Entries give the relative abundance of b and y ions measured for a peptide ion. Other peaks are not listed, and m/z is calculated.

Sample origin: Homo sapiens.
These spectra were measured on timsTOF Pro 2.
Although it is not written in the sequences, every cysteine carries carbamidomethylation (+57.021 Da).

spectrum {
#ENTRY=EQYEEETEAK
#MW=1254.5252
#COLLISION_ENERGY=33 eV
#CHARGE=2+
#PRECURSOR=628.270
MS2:
258.108;441 <b2>
347.193;274 <y3>
421.172;385 <b3>
448.240;631 <y4>
577.283;581 <y5>
679.257;291 <b5>
706.325;827 <y6>
835.368;793 <y7>
998.431;1000 <y8>
}

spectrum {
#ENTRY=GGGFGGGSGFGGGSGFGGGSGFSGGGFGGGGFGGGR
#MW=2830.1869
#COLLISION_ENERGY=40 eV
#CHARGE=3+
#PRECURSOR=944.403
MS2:
289.162;309 <y3>
346.183;540 <y4>
433.183;533 <b6>
434.707;1000 <y10²⁺>
463.217;691 <y11²⁺>
491.728;303 <y12²⁺>
493.252;382 <y5>
520.239;945 <y13²⁺>
550.273;164 <y6>
563.755;685 <y14²⁺>
577.237;552 <b8>
607.295;388 <y7>
634.258;448 <b9>
637.289;309 <y15²⁺>
664.316;291 <y8>
665.800;424 <y16²⁺>
709.316;285 <y17²⁺>
721.338;491 <y9>
737.827;406 <y18²⁺>
766.337;333 <y19²⁺>
781.326;563 <b10>
794.848;661 <y20²⁺>
838.348;73 <b11>
868.382;249 <y21²⁺>
868.406;467 <y10>
895.369;352 <b12>
896.893;370 <y22²⁺>
925.427;297 <y11>
940.409;315 <y23²⁺>
952.391;339 <b13>
982.449;406 <y12>
997.430;164 <y25²⁺>
1025.941;448 <y26²⁺>
1039.470;746 <y13>
1096.444;339 <b15>
1126.502;291 <y14>
1127.986;327 <y28²⁺>
1243.513;146 <b16>
1300.534;79 <b17>
1330.568;67 <y33²⁺>
1330.592;61 <y16>
1357.556;382 <b18>
1417.624;230 <y17>
1558.631;297 <b21>
}

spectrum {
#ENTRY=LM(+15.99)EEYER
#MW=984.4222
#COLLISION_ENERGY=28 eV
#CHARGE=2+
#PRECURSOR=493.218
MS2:
261.127;127 <b2>
304.162;92 <y2>
390.169;55 <b3>
467.225;168 <y3>
596.267;173 <y4>
725.310;1000 <y5>
872.345;247 <y6>
}

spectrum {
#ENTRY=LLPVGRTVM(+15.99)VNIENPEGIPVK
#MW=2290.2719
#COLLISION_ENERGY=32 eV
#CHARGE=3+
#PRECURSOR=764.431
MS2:
343.234;1000 <y3>
370.221;582 <y7²⁺>
598.845;872 <b11²⁺>
654.862;791 <y12²⁺>
739.435;523 <y7>
853.478;802 <y8>
934.999;884 <y17²⁺>
982.520;140 <y9>
984.533;326 <y18²⁺>
1033.059;651 <y19²⁺>
1095.604;558 <y10>
1209.647;616 <y11>
}

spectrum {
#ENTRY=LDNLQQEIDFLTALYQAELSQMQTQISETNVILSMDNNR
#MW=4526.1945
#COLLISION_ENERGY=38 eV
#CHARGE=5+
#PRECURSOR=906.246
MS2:
343.161;157 <b3>
403.205;216 <y3>
456.245;123 <b4>
518.232;111 <y4>
531.274;40 <y9²⁺>
584.304;40 <b5>
588.296;85 <y10²⁺>
649.272;302 <y5>
703.341;41 <y12²⁺>
712.362;83 <b6>
736.304;527 <y6>
746.857;109 <y13²⁺>
803.399;100 <y14²⁺>
841.405;111 <b7>
849.388;1000 <y7>
917.952;67 <y16²⁺>
954.489;128 <b8>
962.472;185 <y8>
981.981;76 <y17²⁺>
1047.501;52 <y18²⁺>
1061.541;92 <y9>
1069.516;64 <b9>
1175.584;66 <y10>
1211.589;79 <y21²⁺>
1216.584;157 <b10>
1276.631;54 <y11>
1329.668;85 <b11>
1405.674;43 <y12>
1430.716;55 <b12>
1457.189;143 <y25²⁺>
1492.706;78 <y13>
}

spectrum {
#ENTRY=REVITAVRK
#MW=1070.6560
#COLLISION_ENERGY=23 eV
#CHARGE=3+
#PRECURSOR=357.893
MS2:
237.163;30 <y4²⁺>
286.151;251 <b2>
287.687;57 <y5²⁺>
300.179;53 <b5²⁺>
303.214;68 <y2>
385.219;502 <b3>
402.282;207 <y3>
463.283;64 <b8²⁺>
473.319;623 <y4>
498.303;496 <b4>
574.367;1000 <y5>
599.351;87 <b5>
670.388;61 <b6>
687.451;87 <y6>
769.457;7 <b7>
915.562;32 <y8>
}

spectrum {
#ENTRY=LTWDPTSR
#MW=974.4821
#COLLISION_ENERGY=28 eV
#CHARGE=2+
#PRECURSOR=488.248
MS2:
363.199;91 <y3>
460.251;1000 <y4>
516.245;49 <b4>
575.278;517 <y5>
761.358;637 <y6>
862.405;378 <y7>
}

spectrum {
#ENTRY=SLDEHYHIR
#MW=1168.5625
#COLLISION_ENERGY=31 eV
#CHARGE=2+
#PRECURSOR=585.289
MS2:
288.203;316 <y2>
316.150;243 <b3>
425.262;1000 <y3>
445.193;228 <b4>
582.252;437 <b5>
588.325;829 <y4>
725.384;597 <y5>
745.315;205 <b6>
854.427;278 <y6>
882.374;281 <b7>
969.454;509 <y7>
995.458;163 <b8>
1082.538;80 <y8>
}

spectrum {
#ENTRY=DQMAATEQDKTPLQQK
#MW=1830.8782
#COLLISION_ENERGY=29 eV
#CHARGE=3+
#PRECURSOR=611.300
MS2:
244.093;409 <b2>
375.133;397 <b3>
403.230;219 <y3>
446.170;244 <b4>
479.272;79 <y8²⁺>
517.208;209 <b5>
543.301;343 <y9²⁺>
559.743;470 <b10²⁺>
607.822;251 <y10²⁺>
613.367;184 <y5>
618.255;117 <b6>
658.346;311 <y11²⁺>
658.793;86 <b12²⁺>
693.865;508 <y12²⁺>
714.414;333 <y6>
715.335;168 <b13²⁺>
729.383;778 <y13²⁺>
747.298;165 <b7>
794.904;1000 <y14²⁺>
842.509;159 <y7>
875.356;76 <b8>
957.536;171 <y8>
1214.638;229 <y10>
1386.722;102 <y12>
}

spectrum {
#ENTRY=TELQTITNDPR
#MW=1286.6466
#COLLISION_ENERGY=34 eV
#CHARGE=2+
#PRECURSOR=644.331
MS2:
231.098;292 <b2>
272.172;692 <y2>
344.182;336 <b3>
387.199;152 <y3>
472.240;384 <b4>
501.242;228 <y4>
573.288;244 <b5>
602.289;696 <y5>
686.372;188 <b6>
715.373;964 <y6>
787.420;232 <b7>
816.421;600 <y7>
901.463;216 <b8>
944.480;1000 <y8>
1016.490;368 <b9>
1057.564;292 <y9>
}